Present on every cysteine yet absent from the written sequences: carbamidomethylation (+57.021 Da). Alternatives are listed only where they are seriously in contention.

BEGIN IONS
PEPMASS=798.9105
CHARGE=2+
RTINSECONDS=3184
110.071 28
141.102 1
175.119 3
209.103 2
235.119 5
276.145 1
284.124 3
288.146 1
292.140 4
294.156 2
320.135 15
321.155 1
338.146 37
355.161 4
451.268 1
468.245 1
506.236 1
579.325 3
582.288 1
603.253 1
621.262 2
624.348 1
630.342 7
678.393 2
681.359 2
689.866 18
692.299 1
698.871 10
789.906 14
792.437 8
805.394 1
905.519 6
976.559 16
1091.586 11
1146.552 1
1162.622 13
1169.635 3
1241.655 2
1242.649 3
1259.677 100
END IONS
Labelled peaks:
175.119	y1+
451.268	y3+
579.325	y4+
678.393	y5+
792.437	y6+
905.519	y7+
976.559	y8+
1091.586	y9+
1162.622	y10+
1259.677	y11+
630.342	y11++
698.871	y12++
338.146	b3+
506.236	b5+
621.262	b6+
692.299	b7+
1146.552	b11+
321.155	y2-NH3+
1241.655	y11-H2O+
1242.649	y11-NH3+
689.866	y12-H2O++
320.135	b3-H2O+
603.253	b6-H2O+
789.906	p-H2O++
209.103	internal AH
235.119	internal HP
284.124	internal PAD
355.161	internal PADA
468.245	internal PADAI
582.288	internal PADAIN
110.071	immonium H
ID: EAHPADAINVQIYR
Probability correct: 99%
Calculated monoisotopic mass: 1595.8056 Da
Explained intensity: 95%
Backbone bonds with an ion: 11 of 13
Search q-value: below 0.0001
Protein match: Rhodanese domain-containing protein (KIW84_052314, A0A9D4WPK6)
Location: 116-129
Species: Pisum sativum
Neutral mass: 1595.806 Da
Residues whose order the peaks leave open: E1-A2, I12-Y13

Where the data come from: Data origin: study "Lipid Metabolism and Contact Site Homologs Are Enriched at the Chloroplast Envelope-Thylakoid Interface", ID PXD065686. Taxonomy: Lathyrus oleraceus. Sample details: material: chloroplast membrane fraction; extract: sucrose gradient membrane fraction, in-gel tryptic digest. Proteins were proteolysed with trypsin. The experiment used Orbitrap Eclipse as its mass spectrometer.